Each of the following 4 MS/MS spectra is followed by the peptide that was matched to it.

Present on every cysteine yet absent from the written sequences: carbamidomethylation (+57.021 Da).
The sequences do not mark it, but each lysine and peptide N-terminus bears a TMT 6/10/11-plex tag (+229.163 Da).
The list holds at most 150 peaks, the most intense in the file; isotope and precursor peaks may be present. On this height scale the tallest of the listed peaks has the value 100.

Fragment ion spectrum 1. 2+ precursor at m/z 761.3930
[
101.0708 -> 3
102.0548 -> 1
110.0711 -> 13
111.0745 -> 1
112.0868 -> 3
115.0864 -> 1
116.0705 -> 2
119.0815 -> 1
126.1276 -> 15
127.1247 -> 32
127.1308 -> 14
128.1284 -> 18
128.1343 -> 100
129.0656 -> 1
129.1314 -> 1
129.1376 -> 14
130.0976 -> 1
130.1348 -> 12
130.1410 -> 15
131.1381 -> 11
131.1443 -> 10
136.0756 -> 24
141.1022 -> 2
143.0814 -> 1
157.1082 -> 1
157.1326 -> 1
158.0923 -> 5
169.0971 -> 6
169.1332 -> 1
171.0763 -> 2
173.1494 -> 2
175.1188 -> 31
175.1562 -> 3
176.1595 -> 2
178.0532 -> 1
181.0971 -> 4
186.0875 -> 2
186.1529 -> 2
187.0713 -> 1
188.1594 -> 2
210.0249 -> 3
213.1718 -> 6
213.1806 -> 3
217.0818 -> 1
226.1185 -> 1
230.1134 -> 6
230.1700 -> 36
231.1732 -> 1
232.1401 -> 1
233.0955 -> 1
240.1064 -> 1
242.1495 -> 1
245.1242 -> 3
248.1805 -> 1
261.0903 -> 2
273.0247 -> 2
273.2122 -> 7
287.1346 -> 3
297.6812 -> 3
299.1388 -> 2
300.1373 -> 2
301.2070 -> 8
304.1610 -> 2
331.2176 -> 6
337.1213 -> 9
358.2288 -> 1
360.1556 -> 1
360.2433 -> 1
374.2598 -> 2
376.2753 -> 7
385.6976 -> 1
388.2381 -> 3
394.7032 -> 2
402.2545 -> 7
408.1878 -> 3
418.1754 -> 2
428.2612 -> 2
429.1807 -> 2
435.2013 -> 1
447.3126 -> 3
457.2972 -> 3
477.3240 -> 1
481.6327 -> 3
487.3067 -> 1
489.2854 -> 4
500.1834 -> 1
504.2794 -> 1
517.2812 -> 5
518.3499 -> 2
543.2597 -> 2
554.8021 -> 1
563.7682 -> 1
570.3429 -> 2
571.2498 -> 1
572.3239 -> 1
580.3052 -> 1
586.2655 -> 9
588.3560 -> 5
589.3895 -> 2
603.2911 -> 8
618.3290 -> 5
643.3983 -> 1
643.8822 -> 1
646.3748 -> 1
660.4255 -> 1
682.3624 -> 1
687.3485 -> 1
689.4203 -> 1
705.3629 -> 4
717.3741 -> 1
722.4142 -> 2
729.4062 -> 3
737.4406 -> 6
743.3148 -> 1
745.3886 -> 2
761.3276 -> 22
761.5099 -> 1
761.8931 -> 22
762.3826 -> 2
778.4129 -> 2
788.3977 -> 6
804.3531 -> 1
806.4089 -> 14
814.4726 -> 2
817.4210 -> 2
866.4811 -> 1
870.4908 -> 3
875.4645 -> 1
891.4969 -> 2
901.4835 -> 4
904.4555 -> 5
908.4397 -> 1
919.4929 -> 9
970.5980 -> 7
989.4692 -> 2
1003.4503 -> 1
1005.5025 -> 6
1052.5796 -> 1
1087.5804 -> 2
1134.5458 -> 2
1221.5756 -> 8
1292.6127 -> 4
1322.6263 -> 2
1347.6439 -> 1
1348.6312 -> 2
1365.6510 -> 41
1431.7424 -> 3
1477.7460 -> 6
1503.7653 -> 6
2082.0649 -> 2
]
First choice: ASETSTIPAMER
Chance of being right: 99%
Modified residues: only the fixed ones
Intensity explained: 56%
Interpreted peaks:
y1: 175.1188
y2: 304.1610
y3: 435.2013
y5: 603.2911
y7: 817.4210
y8: 904.4555
y9: 1005.5025
y10: 1134.5458
y11: 1221.5756
b1: 301.2070
b2: 388.2381
b3: 517.2812
b4: 618.3290
b5: 705.3629
b6: 806.4089
b7: 919.4929
b9: 1087.5804
y1-H2O: 157.1082
y1-NH3: 158.0923
y2-NH3: 287.1346
y3-NH3: 418.1754
y5-NH3: 586.2655
b5-H2O: 687.3485
b6-H2O: 788.3977
b7-H2O: 901.4835
a1: 273.2122
a2: 360.2433
a3: 489.2854
a6: 778.4129
a7: 891.4969
PAM internal: 300.1373
PAME internal: 429.1807
imm E: 102.0548
imm R-NH3: 112.0868
cleaved tag: 230.1700
reporter: 126.1276
reporter: 127.1247
reporter: 127.1308
reporter: 128.1284
reporter: 128.1343
reporter: 129.1314
reporter: 129.1376
reporter: 130.1348
reporter: 130.1410
reporter: 131.1381
reporter: 131.1443
cleaved tag M+1: 231.1732

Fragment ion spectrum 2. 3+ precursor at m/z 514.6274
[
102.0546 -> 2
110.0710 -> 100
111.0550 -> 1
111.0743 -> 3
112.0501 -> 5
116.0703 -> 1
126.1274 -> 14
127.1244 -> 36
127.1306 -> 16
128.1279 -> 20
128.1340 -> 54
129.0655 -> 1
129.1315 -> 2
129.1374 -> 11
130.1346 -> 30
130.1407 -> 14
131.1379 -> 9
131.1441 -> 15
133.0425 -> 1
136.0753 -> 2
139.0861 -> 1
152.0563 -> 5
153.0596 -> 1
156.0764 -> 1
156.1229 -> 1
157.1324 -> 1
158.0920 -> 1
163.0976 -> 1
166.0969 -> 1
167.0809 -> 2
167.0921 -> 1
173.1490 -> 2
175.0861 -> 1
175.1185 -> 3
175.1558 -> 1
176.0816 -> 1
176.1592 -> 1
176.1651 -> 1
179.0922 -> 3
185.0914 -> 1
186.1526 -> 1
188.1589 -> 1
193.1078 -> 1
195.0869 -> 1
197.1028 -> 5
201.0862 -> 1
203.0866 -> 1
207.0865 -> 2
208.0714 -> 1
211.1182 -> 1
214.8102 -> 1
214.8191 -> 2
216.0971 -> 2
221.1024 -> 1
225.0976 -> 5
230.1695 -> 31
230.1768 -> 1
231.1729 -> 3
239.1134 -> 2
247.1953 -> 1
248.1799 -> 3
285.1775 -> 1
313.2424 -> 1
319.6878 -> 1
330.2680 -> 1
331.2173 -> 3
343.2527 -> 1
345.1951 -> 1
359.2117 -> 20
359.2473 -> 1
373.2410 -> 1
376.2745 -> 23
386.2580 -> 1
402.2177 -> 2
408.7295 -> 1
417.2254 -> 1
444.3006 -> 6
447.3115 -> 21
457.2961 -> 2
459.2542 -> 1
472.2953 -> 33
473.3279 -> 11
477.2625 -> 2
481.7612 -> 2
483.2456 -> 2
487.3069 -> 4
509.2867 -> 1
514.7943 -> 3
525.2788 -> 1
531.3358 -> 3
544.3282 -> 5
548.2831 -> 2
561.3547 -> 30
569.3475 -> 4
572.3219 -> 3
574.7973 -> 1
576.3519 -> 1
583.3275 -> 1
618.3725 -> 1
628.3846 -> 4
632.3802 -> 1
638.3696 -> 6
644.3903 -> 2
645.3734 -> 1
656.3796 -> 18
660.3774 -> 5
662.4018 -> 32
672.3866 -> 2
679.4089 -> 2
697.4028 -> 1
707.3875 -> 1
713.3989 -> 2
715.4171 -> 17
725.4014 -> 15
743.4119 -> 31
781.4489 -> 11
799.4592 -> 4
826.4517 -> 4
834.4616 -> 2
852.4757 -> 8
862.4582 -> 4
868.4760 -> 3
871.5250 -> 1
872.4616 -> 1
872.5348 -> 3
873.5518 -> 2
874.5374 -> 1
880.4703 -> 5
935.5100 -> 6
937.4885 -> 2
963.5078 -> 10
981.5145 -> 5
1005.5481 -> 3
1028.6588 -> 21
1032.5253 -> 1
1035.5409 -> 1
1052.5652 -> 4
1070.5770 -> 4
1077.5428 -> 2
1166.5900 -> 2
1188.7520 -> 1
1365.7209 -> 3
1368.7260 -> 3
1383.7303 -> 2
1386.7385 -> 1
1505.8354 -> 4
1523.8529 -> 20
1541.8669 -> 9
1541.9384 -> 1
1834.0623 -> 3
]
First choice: ELPSSHTNAK
Chance of being right: 99%
Modified residues: only the fixed ones
Intensity explained: 79%
Interpreted peaks:
y1: 376.2745
y2: 447.3115
y3: 561.3547
y4: 662.4018
y5: 799.4592
y8: 1070.5770
b1: 359.2117
b2: 472.2953
b3: 569.3475
b4: 656.3796
b5: 743.4119
b6: 880.4703
b7: 981.5145
b8++: 548.2831
b9: 1166.5900
y1-NH3: 359.2473
y3-NH3: 544.3282
y4-H2O: 644.3903
y4-NH3: 645.3734
y5-H2O: 781.4489
y6-H2O: 868.4760
y8-H2O: 1052.5652
y9-H2O++: 583.3275
b4-H2O: 638.3696
b5-H2O: 725.4014
b6-H2O: 862.4582
b7-H2O: 963.5078
b8-H2O: 1077.5428
b9-H2O++: 574.7973
a1: 331.2173
a2: 444.3006
a4: 628.3846
a5: 715.4171
a6: 852.4757
p: 1541.8669
PS-H2O internal: 167.0809
PS internal: 185.0914
SH-CO internal: 197.1028
SH-H2O internal: 207.0865
HT-CO internal: 211.1182
TN internal: 216.0971
HT-H2O internal: 221.1024
SH internal: 225.0976
HT internal: 239.1134
imm E: 102.0546
imm H: 110.0710
cleaved tag: 230.1695
reporter: 126.1274
reporter: 127.1244
reporter: 127.1306
reporter: 128.1279
reporter: 128.1340
reporter: 129.1315
reporter: 129.1374
reporter: 130.1346
reporter: 130.1407
reporter: 131.1379
reporter: 131.1441
imm H M+1: 111.0743
cleaved tag M+1: 231.1729

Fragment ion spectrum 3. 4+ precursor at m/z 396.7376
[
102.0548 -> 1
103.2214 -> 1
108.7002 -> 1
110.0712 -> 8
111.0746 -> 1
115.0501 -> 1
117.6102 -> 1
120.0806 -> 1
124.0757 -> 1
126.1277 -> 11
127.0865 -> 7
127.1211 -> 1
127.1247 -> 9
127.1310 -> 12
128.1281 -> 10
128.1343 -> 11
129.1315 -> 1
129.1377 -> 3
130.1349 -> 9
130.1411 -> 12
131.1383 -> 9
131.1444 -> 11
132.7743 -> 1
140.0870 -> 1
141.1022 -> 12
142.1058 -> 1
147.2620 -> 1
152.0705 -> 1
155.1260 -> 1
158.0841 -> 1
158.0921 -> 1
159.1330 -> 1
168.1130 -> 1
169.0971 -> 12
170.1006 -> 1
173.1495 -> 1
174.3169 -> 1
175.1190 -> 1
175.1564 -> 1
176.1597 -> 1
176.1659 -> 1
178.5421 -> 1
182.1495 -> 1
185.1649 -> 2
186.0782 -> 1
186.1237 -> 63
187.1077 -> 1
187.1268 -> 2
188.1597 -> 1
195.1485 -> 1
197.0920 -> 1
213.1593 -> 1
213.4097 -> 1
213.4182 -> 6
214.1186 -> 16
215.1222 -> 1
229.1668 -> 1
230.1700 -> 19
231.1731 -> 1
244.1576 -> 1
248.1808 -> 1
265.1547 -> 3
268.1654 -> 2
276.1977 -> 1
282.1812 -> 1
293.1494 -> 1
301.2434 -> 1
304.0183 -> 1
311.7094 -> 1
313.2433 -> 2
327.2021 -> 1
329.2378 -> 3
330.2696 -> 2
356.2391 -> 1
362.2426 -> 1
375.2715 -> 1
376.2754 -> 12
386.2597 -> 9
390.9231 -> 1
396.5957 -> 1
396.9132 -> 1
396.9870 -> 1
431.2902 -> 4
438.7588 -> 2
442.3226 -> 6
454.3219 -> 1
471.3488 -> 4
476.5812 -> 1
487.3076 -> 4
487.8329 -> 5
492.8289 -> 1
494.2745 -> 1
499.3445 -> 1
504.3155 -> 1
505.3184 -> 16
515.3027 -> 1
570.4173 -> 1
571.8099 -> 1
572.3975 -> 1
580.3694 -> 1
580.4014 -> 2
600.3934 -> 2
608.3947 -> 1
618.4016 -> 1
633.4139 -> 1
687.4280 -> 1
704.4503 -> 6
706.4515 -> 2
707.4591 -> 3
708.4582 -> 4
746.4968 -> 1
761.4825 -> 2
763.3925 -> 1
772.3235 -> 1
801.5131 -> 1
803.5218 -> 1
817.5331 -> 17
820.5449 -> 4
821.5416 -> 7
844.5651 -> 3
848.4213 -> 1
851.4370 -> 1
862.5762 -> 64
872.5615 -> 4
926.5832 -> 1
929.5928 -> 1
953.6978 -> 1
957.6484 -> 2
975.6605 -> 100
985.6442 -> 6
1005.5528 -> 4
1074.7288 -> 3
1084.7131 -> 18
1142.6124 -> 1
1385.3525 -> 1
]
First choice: VLHEDKQTR
Chance of being right: 90%
Modified residues: only the fixed ones
Intensity explained: 24%
Interpreted peaks:
y1: 175.1190
y4: 761.4825
y5++: 438.7588
y6: 1005.5528
y7: 1142.6124
y7++: 571.8099
b1: 329.2378
b2: 442.3226
y1-NH3: 158.0921
y6-H2O++: 494.2745
a1: 301.2434
imm E: 102.0548
imm H: 110.0712
cleaved tag: 230.1700
reporter: 126.1277
reporter: 127.1211
reporter: 127.1247
reporter: 127.1310
reporter: 128.1281
reporter: 128.1343
reporter: 129.1315
reporter: 129.1377
reporter: 130.1349
reporter: 130.1411
reporter: 131.1383
reporter: 131.1444
imm H M+1: 111.0746
cleaved tag M+1: 231.1731

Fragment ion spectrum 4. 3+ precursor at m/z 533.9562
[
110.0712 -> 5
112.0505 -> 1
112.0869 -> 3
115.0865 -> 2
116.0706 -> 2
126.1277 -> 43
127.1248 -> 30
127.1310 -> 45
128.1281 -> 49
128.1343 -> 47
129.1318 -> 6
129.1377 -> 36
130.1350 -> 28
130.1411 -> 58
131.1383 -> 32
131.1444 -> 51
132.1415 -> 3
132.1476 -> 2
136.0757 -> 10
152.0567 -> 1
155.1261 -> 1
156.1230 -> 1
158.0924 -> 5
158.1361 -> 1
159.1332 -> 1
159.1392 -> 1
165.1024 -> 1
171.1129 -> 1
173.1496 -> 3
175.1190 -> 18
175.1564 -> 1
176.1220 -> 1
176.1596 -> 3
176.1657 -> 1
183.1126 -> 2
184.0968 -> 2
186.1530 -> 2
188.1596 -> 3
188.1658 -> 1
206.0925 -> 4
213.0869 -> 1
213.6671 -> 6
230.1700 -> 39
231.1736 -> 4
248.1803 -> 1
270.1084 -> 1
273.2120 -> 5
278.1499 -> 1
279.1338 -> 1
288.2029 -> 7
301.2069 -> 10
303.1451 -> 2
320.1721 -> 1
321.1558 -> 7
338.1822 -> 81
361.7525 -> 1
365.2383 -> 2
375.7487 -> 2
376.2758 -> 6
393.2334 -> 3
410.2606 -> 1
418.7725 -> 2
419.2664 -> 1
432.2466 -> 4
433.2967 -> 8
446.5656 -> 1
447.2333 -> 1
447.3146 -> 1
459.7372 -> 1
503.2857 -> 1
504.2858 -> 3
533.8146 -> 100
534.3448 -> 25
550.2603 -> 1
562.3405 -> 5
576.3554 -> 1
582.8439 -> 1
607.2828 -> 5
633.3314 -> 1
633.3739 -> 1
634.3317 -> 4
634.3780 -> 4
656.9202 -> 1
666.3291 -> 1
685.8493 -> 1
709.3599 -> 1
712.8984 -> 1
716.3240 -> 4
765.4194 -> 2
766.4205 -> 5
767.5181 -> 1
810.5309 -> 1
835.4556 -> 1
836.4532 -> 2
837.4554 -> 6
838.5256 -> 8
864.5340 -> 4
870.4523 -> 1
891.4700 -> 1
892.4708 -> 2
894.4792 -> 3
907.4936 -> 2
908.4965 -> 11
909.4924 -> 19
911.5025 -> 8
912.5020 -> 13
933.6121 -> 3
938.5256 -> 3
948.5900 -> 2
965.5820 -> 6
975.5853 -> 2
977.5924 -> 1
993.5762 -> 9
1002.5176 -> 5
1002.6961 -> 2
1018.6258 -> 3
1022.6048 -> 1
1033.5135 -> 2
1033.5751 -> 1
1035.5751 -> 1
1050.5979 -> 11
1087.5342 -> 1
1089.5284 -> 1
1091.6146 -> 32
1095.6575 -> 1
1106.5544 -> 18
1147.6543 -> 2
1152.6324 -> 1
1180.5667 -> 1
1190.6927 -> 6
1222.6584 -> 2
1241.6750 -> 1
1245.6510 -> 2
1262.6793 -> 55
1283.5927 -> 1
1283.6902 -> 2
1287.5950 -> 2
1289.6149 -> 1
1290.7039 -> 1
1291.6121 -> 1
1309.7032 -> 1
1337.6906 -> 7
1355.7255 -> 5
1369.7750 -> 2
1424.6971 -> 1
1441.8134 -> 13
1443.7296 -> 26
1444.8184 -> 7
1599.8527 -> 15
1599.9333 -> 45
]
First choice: YKNEGPDYR
Chance of being right: 99%
Modified residues: only the fixed ones
Intensity explained: 57%
Interpreted peaks:
y1: 175.1190
y2: 338.1822
y4: 550.2603
y5: 607.2828
b1: 393.2334
b2++: 375.7487
b3: 864.5340
b4: 993.5762
b5: 1050.5979
b6: 1147.6543
b7: 1262.6793
y1-NH3: 158.0924
y2-H2O: 320.1721
y2-NH3: 321.1558
b5-NH3: 1033.5751
b7-NH3: 1245.6510
a1: 365.2383
a4: 965.5820
a5: 1022.6048
p: 1599.8527
GPD internal: 270.1084
imm R-NH3: 112.0869
imm Y: 136.0757
cleaved tag: 230.1700
reporter: 126.1277
reporter: 127.1248
reporter: 127.1310
reporter: 128.1281
reporter: 128.1343
reporter: 129.1318
reporter: 129.1377
reporter: 130.1350
reporter: 130.1411
reporter: 131.1383
reporter: 131.1444
reporter M+1: 132.1415
reporter M+1: 132.1476
y1 M+1: 176.1220
cleaved tag M+1: 231.1736

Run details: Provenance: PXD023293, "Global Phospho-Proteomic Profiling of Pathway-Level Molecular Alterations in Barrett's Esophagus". Source organism: Homo sapiens. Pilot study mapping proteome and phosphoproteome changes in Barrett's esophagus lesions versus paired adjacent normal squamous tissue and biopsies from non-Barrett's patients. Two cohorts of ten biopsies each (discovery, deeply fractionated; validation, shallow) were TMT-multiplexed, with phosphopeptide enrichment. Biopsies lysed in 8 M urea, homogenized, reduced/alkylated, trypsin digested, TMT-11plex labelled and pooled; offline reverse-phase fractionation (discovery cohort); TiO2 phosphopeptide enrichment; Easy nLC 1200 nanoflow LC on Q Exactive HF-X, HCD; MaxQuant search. Digestion enzyme: trypsin. Analysis was carried out on Q Exactive HF-X. Where isotope peaks gave a fragment's charge, it was converted to its singly charged m/z.